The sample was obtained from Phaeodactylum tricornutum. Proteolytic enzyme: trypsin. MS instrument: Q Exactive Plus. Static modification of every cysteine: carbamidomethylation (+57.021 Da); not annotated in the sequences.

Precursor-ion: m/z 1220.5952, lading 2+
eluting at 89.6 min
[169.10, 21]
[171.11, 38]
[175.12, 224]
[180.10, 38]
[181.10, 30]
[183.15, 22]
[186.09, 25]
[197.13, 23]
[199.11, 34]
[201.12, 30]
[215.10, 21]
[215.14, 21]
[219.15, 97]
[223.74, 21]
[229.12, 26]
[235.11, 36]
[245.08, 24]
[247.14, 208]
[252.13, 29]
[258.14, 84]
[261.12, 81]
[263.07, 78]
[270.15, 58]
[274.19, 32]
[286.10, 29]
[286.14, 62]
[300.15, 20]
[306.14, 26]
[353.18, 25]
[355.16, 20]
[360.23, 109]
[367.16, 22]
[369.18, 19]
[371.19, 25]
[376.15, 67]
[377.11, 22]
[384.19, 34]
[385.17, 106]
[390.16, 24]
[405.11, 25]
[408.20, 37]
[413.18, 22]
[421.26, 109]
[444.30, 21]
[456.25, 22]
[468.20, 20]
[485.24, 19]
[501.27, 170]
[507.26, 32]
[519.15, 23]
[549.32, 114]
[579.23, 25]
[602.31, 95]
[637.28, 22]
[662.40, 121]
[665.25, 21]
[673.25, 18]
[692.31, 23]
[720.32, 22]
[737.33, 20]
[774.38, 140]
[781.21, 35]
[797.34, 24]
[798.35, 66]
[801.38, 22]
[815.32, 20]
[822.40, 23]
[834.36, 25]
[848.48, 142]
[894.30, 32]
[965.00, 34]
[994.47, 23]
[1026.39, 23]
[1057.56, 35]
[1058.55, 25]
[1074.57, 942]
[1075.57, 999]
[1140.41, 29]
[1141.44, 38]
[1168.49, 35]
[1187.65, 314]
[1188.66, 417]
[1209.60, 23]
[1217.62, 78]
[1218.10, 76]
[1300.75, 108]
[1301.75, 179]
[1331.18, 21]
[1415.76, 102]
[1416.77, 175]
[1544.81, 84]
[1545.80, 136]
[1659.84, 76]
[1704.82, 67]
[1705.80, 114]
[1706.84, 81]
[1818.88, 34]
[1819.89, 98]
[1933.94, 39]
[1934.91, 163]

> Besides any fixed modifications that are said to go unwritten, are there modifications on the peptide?
Yes. Present: oxidation on M4.

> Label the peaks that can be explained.
175.12 y1 +R, 274.19 y2 +V, 421.26 y3 +F, 549.32 y4 +Q, 662.40 y5 +L, 848.48 y6 +W, 1074.57 y8 +PE, 1187.65 y9 +L, 1300.75 y10 +I, 1415.76 y11 +D, 1544.81 y12 +E, 1704.82 y13 +C, 1818.88 y14 +N, 247.14 b2 +VF, 360.23 b3 +I, 507.26 b4 +M[+15.9949], 1057.56 y8-17, 219.15 a2, 376.15 IM[+15.9949]D internal, 377.11 M[+15.9949]DN internal, 408.20 FIM[+15.9949] internal, 413.18 PEW internal, 519.15 DNCE internal, 1075.57 y8 iso1, 1188.66 y9 iso1, 1416.77 y11 iso1

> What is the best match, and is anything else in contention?
VFIM[+15.9949]DNCEDILPEWLQFVR
Probability correct: 0.90

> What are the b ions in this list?
b2, b3 and b4.

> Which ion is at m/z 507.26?
Ion b4 is the peak at m/z 507.26: the first 4 residues (VFIM), charge 1+.